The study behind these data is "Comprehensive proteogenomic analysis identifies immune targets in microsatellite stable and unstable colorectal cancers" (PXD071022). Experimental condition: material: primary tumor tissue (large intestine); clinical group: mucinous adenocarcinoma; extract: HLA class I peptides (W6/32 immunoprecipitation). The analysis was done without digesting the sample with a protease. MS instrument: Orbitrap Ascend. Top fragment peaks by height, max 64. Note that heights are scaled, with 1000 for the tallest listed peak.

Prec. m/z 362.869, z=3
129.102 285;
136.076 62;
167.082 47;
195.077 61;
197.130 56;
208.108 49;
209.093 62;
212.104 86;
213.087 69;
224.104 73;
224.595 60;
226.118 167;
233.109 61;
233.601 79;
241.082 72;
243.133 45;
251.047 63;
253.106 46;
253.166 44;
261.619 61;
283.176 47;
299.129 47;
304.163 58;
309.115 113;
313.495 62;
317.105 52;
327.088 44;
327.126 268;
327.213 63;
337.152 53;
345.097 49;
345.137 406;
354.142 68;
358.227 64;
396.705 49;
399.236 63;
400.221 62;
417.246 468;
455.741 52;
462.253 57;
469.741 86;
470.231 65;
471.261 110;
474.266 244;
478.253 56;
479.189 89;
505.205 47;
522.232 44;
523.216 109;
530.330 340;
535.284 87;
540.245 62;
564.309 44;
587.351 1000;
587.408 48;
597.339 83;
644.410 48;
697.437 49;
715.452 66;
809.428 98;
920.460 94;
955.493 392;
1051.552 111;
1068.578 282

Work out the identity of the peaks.
| m/z | ion |
|---|---|
| 417.246 | y3 |
| 530.330 | y4 |
| 587.351 | y5 |
| 715.452 | y6 |
| 358.227 | y6^2+ |
| 955.493 | b8 |
| 478.253 | b8^2+ |
| 243.133 | y2-H2O |
| 399.236 | y3-H2O |
| 400.221 | y3-NH3 |
| 697.437 | y6-H2O |
| 471.261 | y8-NH3^2+ |
| 241.082 | b2-NH3 |
| 354.142 | b3-H2O |
| 540.245 | b5-NH3 |
| 809.428 | b7-NH3 |
| 469.741 | b8-NH3^2+ |
| 327.213 | int(GLR) |

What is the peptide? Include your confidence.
{"QENKGLREI": "99%"}

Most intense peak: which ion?
That peak, m/z 587.351, is y5: the last 5 residues (GLREI), charge 1+.

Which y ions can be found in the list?
y3, y4, y5 and y6.